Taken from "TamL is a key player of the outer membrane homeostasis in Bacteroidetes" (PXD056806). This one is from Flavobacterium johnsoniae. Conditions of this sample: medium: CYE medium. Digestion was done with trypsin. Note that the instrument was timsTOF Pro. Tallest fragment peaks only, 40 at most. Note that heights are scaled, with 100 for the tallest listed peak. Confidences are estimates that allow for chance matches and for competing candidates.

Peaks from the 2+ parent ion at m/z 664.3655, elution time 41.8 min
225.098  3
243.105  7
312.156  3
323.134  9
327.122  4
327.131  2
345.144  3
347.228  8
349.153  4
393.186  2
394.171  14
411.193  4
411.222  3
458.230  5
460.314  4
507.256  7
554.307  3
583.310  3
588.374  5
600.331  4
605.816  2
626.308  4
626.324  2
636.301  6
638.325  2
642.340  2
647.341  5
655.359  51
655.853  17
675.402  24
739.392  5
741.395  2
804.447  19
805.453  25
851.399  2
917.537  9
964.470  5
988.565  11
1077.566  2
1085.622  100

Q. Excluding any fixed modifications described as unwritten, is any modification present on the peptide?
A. No reportable modification.

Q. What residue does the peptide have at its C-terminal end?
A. Lysine, K.

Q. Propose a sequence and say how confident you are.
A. QNPALESQIISK
Certainty: 99%

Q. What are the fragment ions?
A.
- b2-H2O, 225.098
- b2, 243.105
- b3-NH3, 323.134
- y3, 347.228
- b4-H2O, 393.186
- b4-NH3, 394.171
- b4, 411.193
- internal PALE, 411.222
- y4, 460.314
- b5-NH3, 507.256
- y5, 588.374
- y11++, 600.331
- b6-NH3, 636.301
- precursor-H2O++, 655.359
- precursor-NH3++, 655.853
- y6, 675.402
- y7, 804.447
- b8-NH3, 851.399
- y8, 917.537
- b9-NH3, 964.470
- y9, 988.565
- b10-NH3, 1077.566
- y10, 1085.622